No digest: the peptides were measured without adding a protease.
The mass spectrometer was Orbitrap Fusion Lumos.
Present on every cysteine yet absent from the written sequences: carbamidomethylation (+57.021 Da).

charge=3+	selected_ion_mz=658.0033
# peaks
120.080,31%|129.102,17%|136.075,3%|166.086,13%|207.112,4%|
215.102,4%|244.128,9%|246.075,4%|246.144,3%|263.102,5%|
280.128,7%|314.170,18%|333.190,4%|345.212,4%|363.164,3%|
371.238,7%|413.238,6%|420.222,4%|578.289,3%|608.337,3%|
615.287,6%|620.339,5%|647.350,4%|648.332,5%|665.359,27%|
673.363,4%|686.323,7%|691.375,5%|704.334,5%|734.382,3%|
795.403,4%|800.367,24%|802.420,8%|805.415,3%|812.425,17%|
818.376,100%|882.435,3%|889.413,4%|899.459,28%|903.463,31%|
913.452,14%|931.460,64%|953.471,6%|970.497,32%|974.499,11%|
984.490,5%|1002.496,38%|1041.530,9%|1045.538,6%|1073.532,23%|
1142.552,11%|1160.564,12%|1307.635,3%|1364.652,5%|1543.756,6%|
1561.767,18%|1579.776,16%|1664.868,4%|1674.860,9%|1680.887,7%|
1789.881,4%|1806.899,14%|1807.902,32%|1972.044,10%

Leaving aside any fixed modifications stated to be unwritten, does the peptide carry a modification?
No.

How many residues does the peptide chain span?
Number of residues: 18.

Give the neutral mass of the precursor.
With 1.00728 as the proton mass, (m/z − 1.00728) × 3 = 1970.988 Da.

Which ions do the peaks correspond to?
166.086 -> y1, 280.128 -> y2, 608.337 -> y5, 665.359 -> y6, 812.425 -> y7, 899.459 -> y8, 970.497 -> y9, 1041.530 -> y10, 704.334 -> b6, 818.376 -> b7, 931.460 -> b8, 1002.496 -> b9, 1073.532 -> b10, 1160.564 -> b11, 1307.635 -> b12, 1364.652 -> b13, 1579.776 -> b15, 1806.899 -> b17, 263.102 -> y2-NH3, 647.350 -> y6-H2O, 648.332 -> y6-NH3, 795.403 -> y7-NH3, 882.435 -> y8-NH3, 953.471 -> y9-NH3, 615.287 -> b5-H2O, 686.323 -> b6-H2O, 800.367 -> b7-H2O, 913.452 -> b8-H2O, 984.490 -> b9-H2O, 1142.552 -> b11-H2O, 1561.767 -> b15-H2O, 1674.860 -> b16-H2O, 1789.881 -> b17-NH3, 903.463 -> a8, 974.499 -> a9, 1045.538 -> a10, 333.190 -> internal FGK, 363.164 -> internal ASFG, 420.222 -> internal SFGK, 120.080 -> imm(F)

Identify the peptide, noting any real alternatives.
1. EAFREANLAASFGKSINF (99%)